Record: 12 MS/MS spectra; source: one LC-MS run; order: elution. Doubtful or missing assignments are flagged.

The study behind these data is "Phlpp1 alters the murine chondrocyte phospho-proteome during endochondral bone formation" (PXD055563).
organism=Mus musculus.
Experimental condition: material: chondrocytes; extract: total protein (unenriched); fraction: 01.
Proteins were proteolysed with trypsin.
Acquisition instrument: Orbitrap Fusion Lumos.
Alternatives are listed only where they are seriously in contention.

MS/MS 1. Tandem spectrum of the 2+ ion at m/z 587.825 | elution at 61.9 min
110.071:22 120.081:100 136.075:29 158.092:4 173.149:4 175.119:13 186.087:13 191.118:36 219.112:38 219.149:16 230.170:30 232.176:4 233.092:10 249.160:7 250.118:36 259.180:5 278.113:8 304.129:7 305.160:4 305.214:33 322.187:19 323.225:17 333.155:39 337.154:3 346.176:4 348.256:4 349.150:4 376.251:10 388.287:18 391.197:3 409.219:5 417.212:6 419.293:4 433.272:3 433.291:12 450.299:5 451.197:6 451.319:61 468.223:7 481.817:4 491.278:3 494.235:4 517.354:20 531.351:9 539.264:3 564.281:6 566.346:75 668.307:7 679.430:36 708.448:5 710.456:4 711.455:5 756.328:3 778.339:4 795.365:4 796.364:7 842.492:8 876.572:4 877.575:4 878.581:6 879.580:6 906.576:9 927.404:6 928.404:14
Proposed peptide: FANYIDK(+304.21) [0.95]
Modifications: a TMTpro tag on K7
Share of listed intensity explained: 58%
Precursor neutral mass: 1173.635 Da
What each peak is:
110.071 22 ?
120.081 100 Imm-F
136.075 29 Imm-Y
158.092 4 int. AN-CO
173.149 4 ?
175.119 13 ?
186.087 13 int. AN
191.118 36 a_2
219.112 38 b_2
219.149 16 ?
230.170 30 ?
232.176 4 ?
233.092 10 ?
249.160 7 ?
250.118 36 int. NY-CO
259.180 5 ?
278.113 8 int. NY
304.129 7 ?
305.160 4 a_3
305.214 33 whole tag
322.187 19 ?
323.225 17 ?
333.155 39 b_3
337.154 3 ?
346.176 4 ?
348.256 4 ?
349.150 4 int. ANY
376.251 10 ?
388.287 18 ?
391.197 3 int. NYI
409.219 5 ?
417.212 6 ?
419.293 4 ?
433.272 3 ?
433.291 12 ?
450.299 5 ?
451.197 6 ?
451.319 61 y_1
468.223 7 ?
481.817 4 ?
491.278 3 ?
494.235 4 ?
517.354 20 ?
531.351 9 ?
539.264 3 ?
564.281 6 ?
566.346 75 y_2
668.307 7 ?
679.430 36 y_3
708.448 5 ?
710.456 4 ?
711.455 5 ?
756.328 3 ?
778.339 4 ?
795.365 4 ?
796.364 7 ?
842.492 8 y_4
876.572 4 ?
877.575 4 ?
878.581 6 ?
879.580 6 ?
906.576 9 ?
927.404 6 ?
928.404 14 ?

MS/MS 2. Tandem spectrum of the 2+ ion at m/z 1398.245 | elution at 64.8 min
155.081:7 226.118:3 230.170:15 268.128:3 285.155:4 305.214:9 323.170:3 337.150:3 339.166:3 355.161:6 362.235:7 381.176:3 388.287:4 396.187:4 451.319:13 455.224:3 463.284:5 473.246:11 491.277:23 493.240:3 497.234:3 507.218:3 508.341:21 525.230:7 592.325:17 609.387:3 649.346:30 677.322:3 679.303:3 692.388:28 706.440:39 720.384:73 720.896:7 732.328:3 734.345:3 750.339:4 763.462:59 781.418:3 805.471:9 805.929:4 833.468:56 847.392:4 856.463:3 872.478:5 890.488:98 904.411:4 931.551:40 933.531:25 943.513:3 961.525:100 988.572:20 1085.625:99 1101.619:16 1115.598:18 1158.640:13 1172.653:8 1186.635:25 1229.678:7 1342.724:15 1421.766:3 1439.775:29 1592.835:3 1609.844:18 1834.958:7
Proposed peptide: (+304.21)-GETGALGAPGAP(+15.99)GPP(+15.99)GSPGPAGPTGK(+304.21) [0.75]
Precursor neutral mass: 2794.475 Da
What each peak is:
155.081 7 int. PG
226.118 3 int. GAP
230.170 15 ?
268.128 3 int. P(+15.99)GP
285.155 4 ?
305.214 9 whole tag
323.170 3 int. PGPA
337.150 3 ?
339.166 3 int. PGAP(+15.99)
355.161 6 int. PP(+15.99)GS
362.235 7 b_1
381.176 3 int. P(+15.99)GPP(+15.99)
388.287 4 ?
396.187 4 int. PGAP(+15.99)G
451.319 13 y_1
455.224 3 ?
463.284 5 a_2
473.246 11 ?
491.277 23 b_2
493.240 3 int. PGAP(+15.99)GP
497.234 3 ?
507.218 3 ?
508.341 21 y_2
525.230 7 int. P(+15.99)GPP(+15.99)GS
592.325 17 b_3
609.387 3 y_3
649.346 30 b_4
677.322 3 ?
679.303 3 ?
692.388 28 a_5
706.440 39 y_4
720.384 73 b_5
720.896 7 ?
732.328 3 ?
734.345 3 ?
750.339 4 ?
763.462 59 y_5
781.418 3 ?
805.471 9 a_6
805.929 4 ?
833.468 56 b_6
847.392 4 ?
856.463 3 ?
872.478 5 b_7-H2O
890.488 98 b_7
904.411 4 ?
931.551 40 y_7
933.531 25 a_8
943.513 3 b_8-H2O
961.525 100 b_8
988.572 20 y_8
1085.625 99 y_9
1101.619 16 ?
1115.598 18 b_10
1158.640 13 a_11
1172.653 8 y_10
1186.635 25 b_11
1229.678 7 y_11
1342.724 15 y_12
1421.766 3 y_13-H2O
1439.775 29 y_13
1592.835 3 ?
1609.844 18 y_15
1834.958 7 y_18

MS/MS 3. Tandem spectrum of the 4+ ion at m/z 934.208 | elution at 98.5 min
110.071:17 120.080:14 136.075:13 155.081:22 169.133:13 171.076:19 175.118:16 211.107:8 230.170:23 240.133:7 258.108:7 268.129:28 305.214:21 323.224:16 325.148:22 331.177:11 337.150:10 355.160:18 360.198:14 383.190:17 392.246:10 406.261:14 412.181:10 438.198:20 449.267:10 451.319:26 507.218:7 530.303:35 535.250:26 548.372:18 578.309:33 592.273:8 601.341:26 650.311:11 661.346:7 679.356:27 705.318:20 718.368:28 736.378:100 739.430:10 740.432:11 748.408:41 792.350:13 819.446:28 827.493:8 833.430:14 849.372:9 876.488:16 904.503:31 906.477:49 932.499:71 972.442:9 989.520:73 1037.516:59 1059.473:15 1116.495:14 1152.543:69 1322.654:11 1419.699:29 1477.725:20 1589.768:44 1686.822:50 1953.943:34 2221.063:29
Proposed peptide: (+304.21)-SGETGPVGP(+15.99)PGSP(+15.99)GPP(+15.99)GP(+15.99)PGPP(+15.99)GPGIDMSAFAGLGQR [0.10]; alternatively (+304.21)-SGETGPVGPP(+15.99)GSP(+15.99)GP(+15.99)PGP(+15.99)PGPP(+15.99)GPGIDMSAFAGLGQR [0.10]; alternatively (+304.21)-SGETGPVGP(+15.99)PGSP(+15.99)GP(+15.99)PGPP(+15.99)GPP(+15.99)GPGIDMSAFAGLGQR [0.10]; alternatively (+304.21)-SGETGPVGP(+15.99)P(+15.99)GSP(+15.99)GPPGP(+15.99)PGPP(+15.99)GPGIDMSAFAGLGQR [0.10]
The peaks do not settle the modification site.
Precursor neutral mass: 3732.803 Da
What each peak is (top candidate):
110.071 17 ?
120.080 14 Imm-F
136.075 13 ?
155.081 22 int. GP
169.133 13 ?
171.076 19 int. GP(+15.99)
175.118 16 y_1
211.107 8 int. P(+15.99)P
230.170 23 ?
240.133 7 ?
258.108 7 int. GSP(+15.99)
268.129 28 int. GP(+15.99)P
305.214 21 whole tag
323.224 16 ?
325.148 22 int. GP(+15.99)PG
331.177 11 ?
337.150 10 ?
355.160 18 int. P(+15.99)PGS
360.198 14 y_3
383.190 17 int. PGID
392.246 10 b_1
406.261 14 ?
412.181 10 int. PGSP(+15.99)G
438.198 20 int. P(+15.99)GPP(+15.99)G
449.267 10 b_2
451.319 26 ?
507.218 7 ?
530.303 35 y_5
535.250 26 int. PP(+15.99)GP(+15.99)PG
548.372 18 ?
578.309 33 b_3
592.273 8 ?
601.341 26 y_6
650.311 11 ?
661.346 7 b_4-H2O
679.356 27 b_4
705.318 20 ?
718.368 28 b_5-H2O
736.378 100 b_5
739.430 10 ?
740.432 11 ?
748.408 41 y_7
792.350 13 ?
819.446 28 y_8
827.493 8 ?
833.430 14 b_6
849.372 9 ?
876.488 16 ?
904.503 31 a_7
906.477 49 y_9
932.499 71 b_7
972.442 9 ?
989.520 73 b_8
1037.516 59 y_10
1059.473 15 ?
1116.495 14 ?
1152.543 69 y_11
1322.654 11 y_13
1419.699 29 y_14
1477.725 20 ?
1589.768 44 y_16
1686.822 50 y_17
1953.943 34 y_20
2221.063 29 y_23

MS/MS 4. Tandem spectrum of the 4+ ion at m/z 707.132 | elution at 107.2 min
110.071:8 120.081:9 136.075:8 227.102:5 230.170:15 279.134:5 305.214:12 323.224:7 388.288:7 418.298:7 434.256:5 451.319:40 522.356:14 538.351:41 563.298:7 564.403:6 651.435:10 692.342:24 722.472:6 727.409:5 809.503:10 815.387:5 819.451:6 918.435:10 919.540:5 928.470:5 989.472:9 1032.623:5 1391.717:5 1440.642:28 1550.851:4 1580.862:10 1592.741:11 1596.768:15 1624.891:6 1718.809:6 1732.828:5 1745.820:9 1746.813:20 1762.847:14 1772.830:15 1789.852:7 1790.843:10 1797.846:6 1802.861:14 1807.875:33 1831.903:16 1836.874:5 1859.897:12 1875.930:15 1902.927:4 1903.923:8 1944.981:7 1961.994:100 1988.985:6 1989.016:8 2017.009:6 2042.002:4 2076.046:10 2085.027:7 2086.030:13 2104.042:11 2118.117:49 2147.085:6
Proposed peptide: no reliable match
Precursor neutral mass: 2824.499 Da

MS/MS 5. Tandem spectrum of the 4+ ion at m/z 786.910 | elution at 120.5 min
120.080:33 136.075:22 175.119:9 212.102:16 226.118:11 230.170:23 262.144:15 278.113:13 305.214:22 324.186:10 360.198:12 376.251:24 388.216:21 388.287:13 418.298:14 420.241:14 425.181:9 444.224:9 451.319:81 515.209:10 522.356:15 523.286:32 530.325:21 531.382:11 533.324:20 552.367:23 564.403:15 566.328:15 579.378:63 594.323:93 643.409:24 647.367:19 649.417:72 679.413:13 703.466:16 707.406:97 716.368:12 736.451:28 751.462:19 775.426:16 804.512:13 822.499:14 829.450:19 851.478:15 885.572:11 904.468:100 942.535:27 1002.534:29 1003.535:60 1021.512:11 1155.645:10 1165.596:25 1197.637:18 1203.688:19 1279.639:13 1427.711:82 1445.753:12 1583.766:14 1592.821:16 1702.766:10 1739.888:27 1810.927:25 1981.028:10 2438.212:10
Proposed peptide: (+304.21)-AM(+15.99)ALPSSGEGLAFFTFPNIDSPTK(+304.21) with a sodium ion in place of a proton (+21.982 Da) (unlocalised) [0.90]
Precursor neutral mass: 3143.611 Da
What each peak is:
120.080 33 Imm-F
136.075 22 ?
175.119 9 ?
212.102 16 ?
226.118 11 ?
230.170 23 ?
262.144 15 ?
278.113 13 ?
305.214 22 whole tag
324.186 10 ?
360.198 12 ?
376.251 24 b_1
388.216 21 ?
388.287 13 ?
418.298 14 ?
420.241 14 ?
425.181 9 ?
444.224 9 ?
451.319 81 y_1
515.209 10 int. PSSGEG
522.356 15 ?
523.286 32 b_2
530.325 21 b_3-CH4SO
531.382 11 ?
533.324 20 ?
552.367 23 y_2
564.403 15 ?
566.328 15 a_3
579.378 63 ?
594.323 93 b_3
643.409 24 b_4-CH4SO
647.367 19 ?
649.417 72 y_3
679.413 13 a_4
703.466 16 ?
707.406 97 b_4
716.368 12 ?
736.451 28 y_4
751.462 19 ?
775.426 16 ?
804.512 13 ?
822.499 14 ?
829.450 19 ?
851.478 15 ?
885.572 11 ?
904.468 100 ?
942.535 27 ?
1002.534 29 ?
1003.535 60 ?
1021.512 11 ?
1155.645 10 ?
1165.596 25 ?
1197.637 18 y_8
1203.688 19 ?
1279.639 13 ?
1427.711 82 ?
1445.753 12 y_10
1583.766 14 ?
1592.821 16 y_11
1702.766 10 ?
1739.888 27 y_12
1810.927 25 y_13
1981.028 10 y_15
2438.212 10 y_20

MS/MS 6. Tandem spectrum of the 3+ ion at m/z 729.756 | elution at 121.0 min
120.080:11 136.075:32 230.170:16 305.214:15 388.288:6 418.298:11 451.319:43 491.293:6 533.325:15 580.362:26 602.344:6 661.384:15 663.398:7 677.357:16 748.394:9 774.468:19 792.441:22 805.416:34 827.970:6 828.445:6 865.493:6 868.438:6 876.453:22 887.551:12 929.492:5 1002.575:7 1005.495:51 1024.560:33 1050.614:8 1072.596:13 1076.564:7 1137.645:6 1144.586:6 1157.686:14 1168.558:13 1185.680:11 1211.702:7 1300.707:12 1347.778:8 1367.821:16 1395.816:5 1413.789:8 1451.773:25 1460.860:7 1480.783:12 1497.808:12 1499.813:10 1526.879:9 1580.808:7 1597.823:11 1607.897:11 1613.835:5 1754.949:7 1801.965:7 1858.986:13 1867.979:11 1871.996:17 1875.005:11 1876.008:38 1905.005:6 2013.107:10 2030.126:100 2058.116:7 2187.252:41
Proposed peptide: no reliable match
Precursor neutral mass: 2186.246 Da

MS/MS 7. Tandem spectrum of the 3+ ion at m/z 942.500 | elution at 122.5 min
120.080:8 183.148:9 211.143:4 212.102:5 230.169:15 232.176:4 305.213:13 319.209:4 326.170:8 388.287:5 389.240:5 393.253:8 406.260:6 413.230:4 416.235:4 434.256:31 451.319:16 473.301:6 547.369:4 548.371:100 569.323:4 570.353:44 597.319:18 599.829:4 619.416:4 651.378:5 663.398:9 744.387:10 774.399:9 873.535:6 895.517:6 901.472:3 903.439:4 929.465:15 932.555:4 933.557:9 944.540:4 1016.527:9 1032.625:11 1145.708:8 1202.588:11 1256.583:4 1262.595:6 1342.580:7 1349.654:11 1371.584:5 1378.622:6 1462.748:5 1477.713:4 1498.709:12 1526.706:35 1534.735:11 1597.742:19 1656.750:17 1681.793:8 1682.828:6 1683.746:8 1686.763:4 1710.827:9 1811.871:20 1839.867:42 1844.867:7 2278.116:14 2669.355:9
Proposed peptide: (+304.21)-EYFGQFGEIEAIELPIDPK(+304.21) plus a sodium ion in place of a proton (+21.982 Da), site not determined [0.90]
Precursor neutral mass: 2824.478 Da
What each peak is:
120.080 8 Imm-F
183.148 9 int. LP-CO
211.143 4 int. LP
212.102 5 ?
230.169 15 ?
232.176 4 ?
305.213 13 whole tag
319.209 4 ?
326.170 8 int. PID
388.287 5 ?
389.240 5 ?
393.253 8 ?
406.260 6 a_1
413.230 4 ?
416.235 4 ?
434.256 31 b_1
451.319 16 y_1
473.301 6 ?
547.369 4 ?
548.371 100 y_2
569.323 4 a_2
570.353 44 ?
597.319 18 b_2
599.829 4 ?
619.416 4 ?
651.378 5 ?
663.398 9 y_3
744.387 10 b_3
774.399 9 ?
873.535 6 y_5
895.517 6 ?
901.472 3 a_5
903.439 4 ?
929.465 15 b_5
932.555 4 ?
933.557 9 ?
944.540 4 ?
1016.527 9 ?
1032.625 11 ?
1145.708 8 ?
1202.588 11 ?
1256.583 4 ?
1262.595 6 b_8
1342.580 7 ?
1349.654 11 ?
1371.584 5 ?
1378.622 6 ?
1462.748 5 ?
1477.713 4 ?
1498.709 12 a_10
1526.706 35 b_10
1534.735 11 ?
1597.742 19 b_11
1656.750 17 ?
1681.793 8 ?
1682.828 6 a_12
1683.746 8 ?
1686.763 4 ?
1710.827 9 b_12
1811.871 20 a_13
1839.867 42 b_13
1844.867 7 ?
2278.116 14 b_17
2669.355 9 ?

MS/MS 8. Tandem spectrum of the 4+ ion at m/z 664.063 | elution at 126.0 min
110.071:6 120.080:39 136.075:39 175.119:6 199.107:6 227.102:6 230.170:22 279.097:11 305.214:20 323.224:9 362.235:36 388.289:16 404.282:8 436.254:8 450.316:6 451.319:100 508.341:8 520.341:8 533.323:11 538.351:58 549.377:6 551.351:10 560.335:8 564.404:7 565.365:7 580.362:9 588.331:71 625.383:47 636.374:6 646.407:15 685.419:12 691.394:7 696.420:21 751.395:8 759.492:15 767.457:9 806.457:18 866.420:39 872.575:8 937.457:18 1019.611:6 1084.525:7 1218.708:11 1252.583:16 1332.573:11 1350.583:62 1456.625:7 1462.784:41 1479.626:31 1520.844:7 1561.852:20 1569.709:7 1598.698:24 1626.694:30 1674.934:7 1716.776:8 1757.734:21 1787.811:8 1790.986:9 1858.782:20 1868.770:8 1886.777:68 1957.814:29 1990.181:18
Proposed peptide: (+304.21)-GPEYDAFLDEFMEAASSK(+304.21), carrying a calcium ion in place of two protons (+37.947 Da) at an undetermined site [0.90]
Precursor neutral mass: 2652.223 Da
What each peak is:
110.071 6 ?
120.080 39 Imm-F
136.075 39 Imm-Y
175.119 6 ?
199.107 6 int. PE-CO
227.102 6 int. PE
230.170 22 ?
279.097 11 int. YD
305.214 20 whole tag
323.224 9 ?
362.235 36 b_1
388.289 16 ?
404.282 8 ?
436.254 8 ?
450.316 6 ?
451.319 100 y_1
508.341 8 ?
520.341 8 y_2-H2O
533.323 11 ?
538.351 58 y_2
549.377 6 ?
551.351 10 ?
560.335 8 a_3
564.404 7 ?
565.365 7 ?
580.362 9 ?
588.331 71 b_3
625.383 47 y_3
636.374 6 ?
646.407 15 ?
685.419 12 ?
691.394 7 ?
696.420 21 y_4
751.395 8 b_4
759.492 15 ?
767.457 9 y_5
806.457 18 ?
866.420 39 b_5
872.575 8 ?
937.457 18 b_6
1019.611 6 ?
1084.525 7 b_7
1218.708 11 ?
1252.583 16 ?
1332.573 11 b_9-H2O
1350.583 62 b_9
1456.625 7 y_10
1462.784 41 ?
1479.626 31 b_10
1520.844 7 ?
1561.852 20 ?
1569.709 7 y_11
1598.698 24 a_11
1626.694 30 b_11
1674.934 7 ?
1716.776 8 y_12
1757.734 21 b_12
1787.811 8 y_13
1790.986 9 ?
1858.782 20 a_13
1868.770 8 b_13-H2O
1886.777 68 b_13
1957.814 29 b_14
1990.181 18 ?

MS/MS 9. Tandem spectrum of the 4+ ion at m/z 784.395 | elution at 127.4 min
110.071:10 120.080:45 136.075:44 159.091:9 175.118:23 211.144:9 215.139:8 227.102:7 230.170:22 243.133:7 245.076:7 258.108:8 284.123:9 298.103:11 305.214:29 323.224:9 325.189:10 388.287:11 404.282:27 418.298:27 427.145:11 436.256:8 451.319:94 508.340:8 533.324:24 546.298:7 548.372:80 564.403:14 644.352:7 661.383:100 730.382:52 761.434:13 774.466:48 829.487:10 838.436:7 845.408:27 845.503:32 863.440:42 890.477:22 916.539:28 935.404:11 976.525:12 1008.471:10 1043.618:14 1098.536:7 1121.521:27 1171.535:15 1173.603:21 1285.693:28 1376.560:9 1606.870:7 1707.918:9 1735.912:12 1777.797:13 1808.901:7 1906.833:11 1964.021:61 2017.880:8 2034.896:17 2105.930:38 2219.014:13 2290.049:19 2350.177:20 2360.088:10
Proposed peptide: (+304.21)-VEQIAAIAQELNELDYYDSPSVNAR + a sodium ion in place of a proton (+21.982 Da) (site open) [0.90]
Precursor neutral mass: 3133.551 Da
What each peak is:
110.071 10 ?
120.080 45 ?
136.075 44 Imm-Y
159.091 9 ?
175.118 23 y_1
211.144 9 ?
215.139 8 int. EL-CO
227.102 7 ?
230.170 22 ?
243.133 7 int. EL
245.076 7 ?
258.108 8 int. EQ
284.123 9 ?
298.103 11 ?
305.214 29 whole tag
323.224 9 ?
325.189 10 ?
388.287 11 ?
404.282 27 b_1
418.298 27 ?
427.145 11 ?
436.256 8 ?
451.319 94 ?
508.340 8 ?
533.324 24 b_2
546.298 7 y_5
548.372 80 ?
564.403 14 ?
644.352 7 b_3-NH3
661.383 100 b_3
730.382 52 y_7
761.434 13 ?
774.466 48 b_4
829.487 10 ?
838.436 7 ?
845.408 27 y_8
845.503 32 b_5
863.440 42 ?
890.477 22 ?
916.539 28 b_6
935.404 11 ?
976.525 12 ?
1008.471 10 y_9
1043.618 14 ?
1098.536 7 ?
1121.521 27 ?
1171.535 15 y_10
1173.603 21 ?
1285.693 28 ?
1376.560 9 ?
1606.870 7 ?
1707.918 9 a_13
1735.912 12 b_13
1777.797 13 y_15
1808.901 7 ?
1906.833 11 y_16
1964.021 61 b_15
2017.880 8 y_17-NH3
2034.896 17 y_17
2105.930 38 y_18
2219.014 13 y_19
2290.049 19 y_20
2350.177 20 ?
2360.088 10 ?

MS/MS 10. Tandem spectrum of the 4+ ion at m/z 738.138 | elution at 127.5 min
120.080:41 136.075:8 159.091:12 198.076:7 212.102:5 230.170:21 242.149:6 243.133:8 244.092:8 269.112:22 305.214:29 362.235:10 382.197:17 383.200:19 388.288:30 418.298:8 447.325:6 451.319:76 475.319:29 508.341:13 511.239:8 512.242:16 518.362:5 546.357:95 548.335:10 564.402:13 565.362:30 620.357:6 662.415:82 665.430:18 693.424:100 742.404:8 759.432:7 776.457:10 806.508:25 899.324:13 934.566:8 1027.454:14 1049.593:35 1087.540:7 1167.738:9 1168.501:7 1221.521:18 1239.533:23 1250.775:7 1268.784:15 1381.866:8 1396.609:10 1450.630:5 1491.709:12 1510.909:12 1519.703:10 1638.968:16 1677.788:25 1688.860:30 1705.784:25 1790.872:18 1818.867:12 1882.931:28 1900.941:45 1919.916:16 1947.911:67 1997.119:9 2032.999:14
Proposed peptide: (+304.21)-GLAFIQDPDGYWIEILNPNK(+304.21) and a calcium ion in place of two protons (+37.947 Da), position not fixed by the fragments [0.90]
Precursor neutral mass: 2948.523 Da
What each peak is:
120.080 41 Imm-F
136.075 8 Imm-Y
159.091 12 Imm-W
198.076 7 ?
212.102 5 int. NP
230.170 21 ?
242.149 6 int. IQ
243.133 8 int. IE
244.092 8 int. QD
269.112 22 ?
305.214 29 whole tag
362.235 10 b_1
382.197 17 ?
383.200 19 ?
388.288 30 ?
418.298 8 ?
447.325 6 a_2
451.319 76 y_1
475.319 29 b_2
508.341 13 ?
511.239 8 ?
512.242 16 ?
518.362 5 a_3
546.357 95 b_3
548.335 10 y_2-NH3
564.402 13 ?
565.362 30 y_2
620.357 6 ?
662.415 82 y_3
665.430 18 a_4
693.424 100 b_4
742.404 8 ?
759.432 7 y_4-NH3
776.457 10 y_4
806.508 25 b_5
899.324 13 ?
934.566 8 b_6
1027.454 14 ?
1049.593 35 b_7
1087.540 7 ?
1167.738 9 ?
1168.501 7 ?
1221.521 18 ?
1239.533 23 ?
1250.775 7 ?
1268.784 15 ?
1381.866 8 ?
1396.609 10 ?
1450.630 5 ?
1491.709 12 a_11
1510.909 12 ?
1519.703 10 b_11
1638.968 16 ?
1677.788 25 a_12
1688.860 30 ?
1705.784 25 b_12
1790.872 18 a_13
1818.867 12 b_13
1882.931 28 y_13-H2O
1900.941 45 y_13
1919.916 16 a_14
1947.911 67 b_14
1997.119 9 ?
2032.999 14 ?

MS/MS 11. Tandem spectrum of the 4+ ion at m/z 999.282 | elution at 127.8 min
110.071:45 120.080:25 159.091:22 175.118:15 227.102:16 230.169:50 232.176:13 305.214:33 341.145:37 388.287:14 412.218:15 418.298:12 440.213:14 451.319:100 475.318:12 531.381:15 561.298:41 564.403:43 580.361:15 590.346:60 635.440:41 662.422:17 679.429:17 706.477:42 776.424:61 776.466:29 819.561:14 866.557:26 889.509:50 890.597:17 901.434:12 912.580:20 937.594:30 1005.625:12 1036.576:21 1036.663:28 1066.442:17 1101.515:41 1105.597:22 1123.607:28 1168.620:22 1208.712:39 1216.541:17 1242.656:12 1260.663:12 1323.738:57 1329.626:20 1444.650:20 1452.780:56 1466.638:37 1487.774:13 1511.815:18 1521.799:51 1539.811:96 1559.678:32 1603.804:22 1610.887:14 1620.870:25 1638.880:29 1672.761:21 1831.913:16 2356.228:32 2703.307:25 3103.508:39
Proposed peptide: (+304.21)-K(+304.21)EAVGDDESVPENVLNFDDLTADALAALK(+304.21) and a sodium ion in place of a proton (+21.982 Da), position not fixed by the fragments [0.90]
Precursor neutral mass: 3993.099 Da
What each peak is:
110.071 45 ?
120.080 25 Imm-F
159.091 22 ?
175.118 15 ?
227.102 16 int. PE
230.169 50 ?
232.176 13 ?
305.214 33 whole tag
341.145 37 int. PEN
388.287 14 ?
412.218 15 ?
418.298 12 ?
440.213 14 int. VPEN
451.319 100 y_1
475.318 12 ?
531.381 15 ?
561.298 41 ?
564.403 43 y_2
580.361 15 ?
590.346 60 ?
635.440 41 y_3
662.422 17 ?
679.429 17 ?
706.477 42 y_4
776.424 61 ?
776.466 29 ?
819.561 14 y_5
866.557 26 b_2
889.509 50 ?
890.597 17 y_6
901.434 12 ?
912.580 20 ?
937.594 30 b_3
1005.625 12 y_7
1036.576 21 ?
1036.663 28 b_4
1066.442 17 ?
1101.515 41 ?
1105.597 22 ?
1123.607 28 ?
1168.620 22 ?
1208.712 39 b_6
1216.541 17 ?
1242.656 12 ?
1260.663 12 ?
1323.738 57 b_7
1329.626 20 ?
1444.650 20 ?
1452.780 56 b_8
1466.638 37 ?
1487.774 13 ?
1511.815 18 a_9
1521.799 51 b_9-H2O
1539.811 96 b_9
1559.678 32 ?
1603.804 22 ?
1610.887 14 a_10
1620.870 25 b_10-H2O
1638.880 29 b_10
1672.761 21 ?
1831.913 16 ?
2356.228 32 y_19
2703.307 25 ?
3103.508 39 ?

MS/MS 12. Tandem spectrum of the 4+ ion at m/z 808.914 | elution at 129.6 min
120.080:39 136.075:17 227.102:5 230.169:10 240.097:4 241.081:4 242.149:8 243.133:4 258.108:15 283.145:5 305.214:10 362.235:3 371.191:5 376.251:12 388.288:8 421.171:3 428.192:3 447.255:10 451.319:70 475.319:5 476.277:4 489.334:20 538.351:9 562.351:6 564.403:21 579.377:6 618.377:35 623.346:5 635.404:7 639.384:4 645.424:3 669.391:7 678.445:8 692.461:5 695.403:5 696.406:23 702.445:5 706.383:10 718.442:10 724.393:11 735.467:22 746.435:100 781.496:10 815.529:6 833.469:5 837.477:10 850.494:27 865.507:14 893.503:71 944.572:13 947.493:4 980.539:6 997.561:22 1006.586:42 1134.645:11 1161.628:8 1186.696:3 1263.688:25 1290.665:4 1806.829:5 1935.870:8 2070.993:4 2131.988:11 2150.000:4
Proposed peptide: (+304.21)-GNFTLPEVAEC(+57.02)FDEITYVELQK(+304.21) with a sodium ion in place of a proton (+21.982 Da); the site is not settled [0.90]
Precursor neutral mass: 3231.627 Da
What each peak is:
120.080 39 Imm-F
136.075 17 Imm-Y
227.102 5 ?
230.169 10 ?
240.097 4 ?
241.081 4 ?
242.149 8 ?
243.133 4 ?
258.108 15 ?
283.145 5 ?
305.214 10 whole tag
362.235 3 b_1
371.191 5 int. ELQ
376.251 12 ?
388.288 8 ?
421.171 3 ?
428.192 3 ?
447.255 10 ?
451.319 70 y_1
475.319 5 ?
476.277 4 b_2
489.334 20 ?
538.351 9 ?
562.351 6 y_2-NH3
564.403 21 ?
579.377 6 y_2
618.377 35 ?
623.346 5 b_3
635.404 7 ?
639.384 4 ?
645.424 3 ?
669.391 7 ?
678.445 8 ?
692.461 5 y_3
695.403 5 ?
696.406 23 ?
702.445 5 ?
706.383 10 b_4-H2O
718.442 10 ?
724.393 11 b_4
735.467 22 ?
746.435 100 ?
781.496 10 ?
815.529 6 ?
833.469 5 ?
837.477 10 b_5
850.494 27 ?
865.507 14 ?
893.503 71 ?
944.572 13 ?
947.493 4 ?
980.539 6 ?
997.561 22 ?
1006.586 42 ?
1134.645 11 ?
1161.628 8 ?
1186.696 3 ?
1263.688 25 ?
1290.665 4 ?
1806.829 5 b_13
1935.870 8 b_14
2070.993 4 y_14
2131.988 11 b_16-H2O
2150.000 4 b_16